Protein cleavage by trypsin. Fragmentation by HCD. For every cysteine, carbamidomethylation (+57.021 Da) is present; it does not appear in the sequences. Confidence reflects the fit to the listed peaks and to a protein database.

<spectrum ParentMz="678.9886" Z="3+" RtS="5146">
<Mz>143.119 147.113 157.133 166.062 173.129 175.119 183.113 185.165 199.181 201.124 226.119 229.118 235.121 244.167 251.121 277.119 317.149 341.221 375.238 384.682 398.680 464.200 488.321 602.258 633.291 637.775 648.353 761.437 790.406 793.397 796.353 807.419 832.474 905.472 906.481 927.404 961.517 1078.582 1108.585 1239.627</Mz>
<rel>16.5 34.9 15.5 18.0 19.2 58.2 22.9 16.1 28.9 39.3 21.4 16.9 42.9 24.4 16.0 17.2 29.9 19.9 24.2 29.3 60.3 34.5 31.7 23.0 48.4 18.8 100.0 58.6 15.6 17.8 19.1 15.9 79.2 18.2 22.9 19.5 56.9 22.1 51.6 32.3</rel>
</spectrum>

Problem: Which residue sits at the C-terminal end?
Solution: Arginine, symbol R.

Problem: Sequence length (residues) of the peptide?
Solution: Number of residues: 16.

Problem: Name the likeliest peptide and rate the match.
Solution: PHFNHYMFEAICLSIR
Match confidence: strong, 90%

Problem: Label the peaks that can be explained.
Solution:
175.119 → y1
375.238 → y3
488.321 → y4
648.353 → y5
761.437 → y6
832.474 → y7
961.517 → y8
1108.585 → y9
1239.627 → y10
235.121 → b2
633.291 → b5
317.149 → b5^2+
796.353 → b6
398.680 → b6^2+
927.404 → b7
464.200 → b7^2+
602.258 → b9^2+
637.775 → b10^2+
173.129 → LS-CO internal
183.113 → LS-H2O internal
201.124 → LS internal
277.119 → FE internal